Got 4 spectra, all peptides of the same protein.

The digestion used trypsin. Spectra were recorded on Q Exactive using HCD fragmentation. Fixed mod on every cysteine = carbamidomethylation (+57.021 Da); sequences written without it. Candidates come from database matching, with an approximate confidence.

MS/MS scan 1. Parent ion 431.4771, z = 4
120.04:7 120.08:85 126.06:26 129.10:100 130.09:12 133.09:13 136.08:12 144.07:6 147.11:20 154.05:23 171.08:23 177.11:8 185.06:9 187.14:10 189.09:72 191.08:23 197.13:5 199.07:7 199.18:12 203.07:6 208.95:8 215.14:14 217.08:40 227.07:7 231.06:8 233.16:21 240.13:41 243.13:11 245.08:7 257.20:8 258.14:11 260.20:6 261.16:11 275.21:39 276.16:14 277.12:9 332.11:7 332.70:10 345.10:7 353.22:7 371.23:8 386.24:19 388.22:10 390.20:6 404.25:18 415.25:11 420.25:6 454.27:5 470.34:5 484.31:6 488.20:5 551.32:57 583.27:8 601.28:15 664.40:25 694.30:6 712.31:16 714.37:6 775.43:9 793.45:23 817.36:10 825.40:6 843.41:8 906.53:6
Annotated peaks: 147.11 -> y1, 275.21 -> y2, 404.25 -> y3, 551.32 -> y4, 276.16 -> y4(2+), 664.40 -> y5, 332.70 -> y5(2+), 793.45 -> y6, 906.53 -> y7, 217.08 -> b2, 332.11 -> b3, 817.36 -> b7, 129.10 -> y1-18, 130.09 -> y1-17, 257.20 -> y2-18, 386.24 -> y3-18, 775.43 -> y6-18, 388.22 -> y6-18(2+), 199.07 -> b2-18, 189.09 -> a2, 203.07 -> internal DD-28, 215.14 -> internal IE-28, 227.07 -> internal ED-18, 231.06 -> internal DD, 233.16 -> internal LF-28, 240.13 -> internal EK-18, 243.13 -> internal IE, 245.08 -> internal ED, 258.14 -> internal EK, 261.16 -> internal LF, 277.12 -> internal FE, 353.22 -> internal EKL-18, 371.23 -> internal EKL, 390.20 -> internal ELF, 484.31 -> internal EKLI, 488.20 -> internal DDEK, 120.08 -> imm. F
Sequence: SEDDEKLIELFEKK
ID confidence: 99%

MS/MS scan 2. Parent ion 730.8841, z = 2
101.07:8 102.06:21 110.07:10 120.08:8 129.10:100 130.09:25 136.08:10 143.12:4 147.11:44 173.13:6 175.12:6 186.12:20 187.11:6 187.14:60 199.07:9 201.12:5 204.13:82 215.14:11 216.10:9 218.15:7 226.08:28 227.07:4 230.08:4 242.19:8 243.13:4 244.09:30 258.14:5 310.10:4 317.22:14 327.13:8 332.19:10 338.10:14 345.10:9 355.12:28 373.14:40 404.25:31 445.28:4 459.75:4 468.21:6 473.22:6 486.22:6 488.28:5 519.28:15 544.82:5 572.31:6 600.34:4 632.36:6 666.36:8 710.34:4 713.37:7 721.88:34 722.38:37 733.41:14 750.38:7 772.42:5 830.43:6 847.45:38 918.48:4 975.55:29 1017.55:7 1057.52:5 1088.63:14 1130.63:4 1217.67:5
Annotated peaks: 147.11 -> y1, 204.13 -> y2, 317.22 -> y3, 404.25 -> y4, 519.28 -> y5, 632.36 -> y6, 733.41 -> y7, 847.45 -> y8, 975.55 -> y9, 488.28 -> y9(2+), 1088.63 -> y10, 544.82 -> y10(2+), 1217.67 -> y11, 666.36 -> y12(2+), 244.09 -> b2, 373.14 -> b3, 486.22 -> b4, 1057.52 -> b9, 129.10 -> y1-18, 130.09 -> y1-17, 186.12 -> y2-18, 187.11 -> y2-17, 830.43 -> y8-17, 600.34 -> y11-18(2+), 226.08 -> b2-18, 227.07 -> b2-17, 355.12 -> b3-18, 468.21 -> b4-18, 710.34 -> b6-18, 102.06 -> a1, 216.10 -> a2, 721.88 -> p-18(2+), 173.13 -> internal SL-28, 187.14 -> internal TL-28, 201.12 -> internal SL, 215.14 -> internal TL, 242.19 -> internal LK, 243.13 -> internal EL, 258.14 -> internal SLG, 722.38 -> p-18(2+) isotope
Sequence: ENELKNTLDSLGK
ID confidence: 99%

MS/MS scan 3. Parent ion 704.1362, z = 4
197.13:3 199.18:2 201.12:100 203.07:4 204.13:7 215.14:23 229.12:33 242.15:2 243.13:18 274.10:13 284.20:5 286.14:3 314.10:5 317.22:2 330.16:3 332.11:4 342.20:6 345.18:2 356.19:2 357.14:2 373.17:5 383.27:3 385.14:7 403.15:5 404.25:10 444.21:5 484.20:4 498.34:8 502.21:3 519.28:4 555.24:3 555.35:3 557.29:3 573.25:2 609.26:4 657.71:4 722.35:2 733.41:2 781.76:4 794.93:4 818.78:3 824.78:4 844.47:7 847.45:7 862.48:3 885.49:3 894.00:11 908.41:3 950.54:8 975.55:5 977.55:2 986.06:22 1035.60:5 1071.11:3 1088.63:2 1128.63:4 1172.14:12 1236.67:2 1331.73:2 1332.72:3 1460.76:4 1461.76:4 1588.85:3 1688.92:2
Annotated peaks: 204.13 -> y2, 317.22 -> y3, 404.25 -> y4, 519.28 -> y5, 733.41 -> y7, 847.45 -> y8, 975.55 -> y9, 1088.63 -> y10, 1331.73 -> y12, 1460.76 -> y13, 1588.85 -> y14, 794.93 -> y14(2+), 844.47 -> y15(2+), 894.00 -> y16(2+), 950.54 -> y17(2+), 986.06 -> y18(2+), 657.71 -> y18(3+), 1035.60 -> y19(2+), 1071.11 -> y20(2+), 1128.63 -> y21(2+), 1172.14 -> y22(2+), 781.76 -> y22(3+), 1236.67 -> y23(2+), 824.78 -> y23(3+), 862.48 -> y24(3+), 229.12 -> b2, 342.20 -> b3, 885.49 -> y16-17(2+), 977.55 -> y18-17(2+), 201.12 -> a2, 197.13 -> internal TL-18, 203.07 -> internal SD, 215.14 -> internal TL, 242.15 -> internal AVA, 243.13 -> internal LE, 274.10 -> internal SDA, 284.20 -> internal VAI, 286.14 -> internal DAV, 314.10 -> internal ESD-18, 330.16 -> internal LES, 332.11 -> internal ESD, 373.17 -> internal SDAV, 383.27 -> internal VAIV, 403.15 -> internal ESDA, 444.21 -> internal NTLD, 1332.72 -> y12 isotope, 1461.76 -> y13 isotope
Sequence: DILESDAVAIVVKENELKNTLDSLGK
ID confidence: 99%

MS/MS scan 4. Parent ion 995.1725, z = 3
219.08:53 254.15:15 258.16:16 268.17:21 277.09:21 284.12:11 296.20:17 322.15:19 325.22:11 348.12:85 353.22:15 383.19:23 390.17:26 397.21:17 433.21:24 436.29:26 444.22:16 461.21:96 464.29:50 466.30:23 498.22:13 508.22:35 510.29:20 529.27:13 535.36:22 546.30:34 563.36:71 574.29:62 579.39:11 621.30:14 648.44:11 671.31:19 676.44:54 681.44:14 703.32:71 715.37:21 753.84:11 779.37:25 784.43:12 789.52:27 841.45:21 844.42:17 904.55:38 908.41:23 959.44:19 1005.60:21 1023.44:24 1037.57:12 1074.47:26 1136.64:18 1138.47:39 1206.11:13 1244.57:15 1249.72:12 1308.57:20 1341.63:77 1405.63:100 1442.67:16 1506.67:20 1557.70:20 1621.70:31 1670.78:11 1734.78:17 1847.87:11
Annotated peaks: 322.15 -> y2, 508.22 -> y4, 621.30 -> y5, 779.37 -> y7, 908.41 -> y8, 1023.44 -> y9, 1138.47 -> y10, 1308.57 -> y12, 1405.63 -> y13, 703.32 -> y13(2+), 1506.67 -> y14, 753.84 -> y14(2+), 1621.70 -> y15, 1734.78 -> y16, 1847.87 -> y17, 219.08 -> b2, 348.12 -> b3, 461.21 -> b4, 574.29 -> b5, 784.43 -> b7, 841.45 -> b8, 1037.57 -> b10, 1136.64 -> b11, 1249.72 -> b12, 258.16 -> y2-64, 444.22 -> y4-64, 715.37 -> y7-64, 844.42 -> y8-64, 959.44 -> y9-64, 1074.47 -> y10-64, 1244.57 -> y12-64, 1341.63 -> y13-64, 671.31 -> y13-64(2+), 1442.67 -> y14-64, 1557.70 -> y15-64, 1670.78 -> y16-64, 284.12 -> b3-64, 397.21 -> b4-64, 510.29 -> b5-64, 433.21 -> a4, 546.30 -> a5, 254.15 -> internal GPV, 268.17 -> internal PLG, 277.09 -> internal M[+15.9949]E, 296.20 -> internal PVV, 353.22 -> internal GPVV, 383.19 -> internal PGID, 390.17 -> internal M[+15.9949]EL, 464.29 -> internal PLGPV, 498.22 -> internal PGIDD, 563.36 -> internal PLGPVV
Sequence: AM[+15.9949]ELLPLGPVVIIDTPGIDDEGTLGEM[+15.9949]R
ID confidence: 99%

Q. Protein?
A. Small GTP-binding protein (Cthe_0042, A3DBF4, Acetivibrio thermocellus).

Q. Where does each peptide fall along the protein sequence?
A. AMELLPLGPVVIIDTPGIDDEGTLGEMR (53-80), SEDDEKLIELFEKK (105-118), DILESDAVAIVVKENELKNTLDSLGK (209-234), ENELKNTLDSLGK (222-234).

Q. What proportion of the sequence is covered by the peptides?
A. Of 400 residues, they cover 68 (17%).